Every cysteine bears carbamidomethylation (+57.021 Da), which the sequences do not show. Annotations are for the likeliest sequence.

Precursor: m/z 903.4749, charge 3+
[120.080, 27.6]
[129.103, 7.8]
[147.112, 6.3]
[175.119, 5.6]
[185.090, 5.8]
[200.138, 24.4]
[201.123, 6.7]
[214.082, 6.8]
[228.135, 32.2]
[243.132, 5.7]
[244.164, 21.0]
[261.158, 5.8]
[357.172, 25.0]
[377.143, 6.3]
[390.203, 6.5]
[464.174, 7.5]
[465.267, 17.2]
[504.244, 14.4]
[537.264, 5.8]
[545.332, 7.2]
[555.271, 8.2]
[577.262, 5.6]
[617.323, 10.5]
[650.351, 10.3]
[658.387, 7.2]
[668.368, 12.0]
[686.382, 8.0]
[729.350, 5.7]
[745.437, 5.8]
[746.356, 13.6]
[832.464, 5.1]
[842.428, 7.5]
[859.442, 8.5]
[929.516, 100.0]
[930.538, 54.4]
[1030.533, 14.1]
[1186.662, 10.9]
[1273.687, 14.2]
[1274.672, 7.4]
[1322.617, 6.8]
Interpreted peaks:
y1 +K	147.112
y2 +P	244.164
y5 +STL	545.332
y7 +SL	745.437
y8 +S	832.464
y9 +P	929.516
y9^2	465.267
y12 +GSI	1186.662
y13 +S	1273.687
b2 +NL	228.135
b3 +E	357.172
b4 +F	504.244
b5 +L	617.323
b6 +E	746.356
b7 +L	859.442
b11	1322.617
y1-H2O	129.103
b6-NH3	729.350
b7-NH3	842.428
a2	200.138
int PS	185.090
int LS	201.123
int LE	243.132
int FL	261.158
int FND	377.143
int SFND	464.174
F immonium	120.080
Likeliest peptide: NLEFLELSFNDLSGSIPSSLSTLPK
Assignment confidence: firm
Molecular formula: C122H194N28O41
Theoretical neutral mass: 2707.3956 Da
Precursor error: +2.7 ppm
Intensity explained: 73%
Bonds covered: 15 of 24
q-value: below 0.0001
Observed mass: 2707.403 Da
Stretches of unproven order: N1-L2, S8-D11, G14-I16, S19-L20, S21-L23

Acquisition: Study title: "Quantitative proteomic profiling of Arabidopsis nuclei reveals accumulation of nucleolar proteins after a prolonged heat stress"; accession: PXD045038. The biological material was derived from Arabidopsis thaliana. Conditions of this sample: strain: Col-0; material: seedling nuclei; time: 15-day-old seedlings; medium: MS medium with 1% sucrose; extract: nuclear protein extract. Proteins were subjected to digestion with trypsin. Source instrument: Q Exactive Plus.